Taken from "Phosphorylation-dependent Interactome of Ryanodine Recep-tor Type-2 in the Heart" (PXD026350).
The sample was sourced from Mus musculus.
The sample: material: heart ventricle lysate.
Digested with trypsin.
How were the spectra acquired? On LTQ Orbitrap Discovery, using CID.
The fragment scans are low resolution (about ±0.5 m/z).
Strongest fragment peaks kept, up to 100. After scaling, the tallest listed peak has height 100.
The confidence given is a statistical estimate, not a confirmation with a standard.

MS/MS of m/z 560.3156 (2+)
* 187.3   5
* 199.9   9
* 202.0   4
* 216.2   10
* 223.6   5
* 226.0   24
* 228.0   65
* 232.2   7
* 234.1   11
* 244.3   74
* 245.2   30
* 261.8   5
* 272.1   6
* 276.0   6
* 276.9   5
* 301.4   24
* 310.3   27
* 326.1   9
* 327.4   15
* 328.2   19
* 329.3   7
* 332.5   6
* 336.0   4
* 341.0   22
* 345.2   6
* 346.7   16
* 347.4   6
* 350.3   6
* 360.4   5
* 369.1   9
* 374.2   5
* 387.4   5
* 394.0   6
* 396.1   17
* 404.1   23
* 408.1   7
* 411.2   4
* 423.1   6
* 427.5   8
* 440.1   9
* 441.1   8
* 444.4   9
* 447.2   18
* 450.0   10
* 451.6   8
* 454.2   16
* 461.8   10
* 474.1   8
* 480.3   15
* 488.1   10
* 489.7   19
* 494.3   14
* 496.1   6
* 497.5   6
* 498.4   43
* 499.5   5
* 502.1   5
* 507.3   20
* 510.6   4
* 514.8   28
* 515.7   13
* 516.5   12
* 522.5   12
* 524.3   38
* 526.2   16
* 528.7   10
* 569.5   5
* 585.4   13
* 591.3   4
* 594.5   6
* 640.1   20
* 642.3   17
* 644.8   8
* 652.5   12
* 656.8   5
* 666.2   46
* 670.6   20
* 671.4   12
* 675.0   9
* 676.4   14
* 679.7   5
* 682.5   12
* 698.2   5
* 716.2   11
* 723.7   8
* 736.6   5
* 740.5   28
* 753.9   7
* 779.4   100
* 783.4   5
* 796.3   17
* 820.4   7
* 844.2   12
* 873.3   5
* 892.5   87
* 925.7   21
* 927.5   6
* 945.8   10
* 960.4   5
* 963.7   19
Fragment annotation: 276.0 y2, 404.1 y4, 666.2 y6, 779.4 y7, 892.5 y8, 228.0 b2, 341.0 b3, 454.2 b4, 716.2 b6, 844.2 b8, 927.5 b9-H2O
Best match: [Carbamidomethyl]-VALLDFGATR [65%]; NLLLM[Oxidation]DKEK [5%]; anything else [30%]
Neutral mass: 1118.617 Da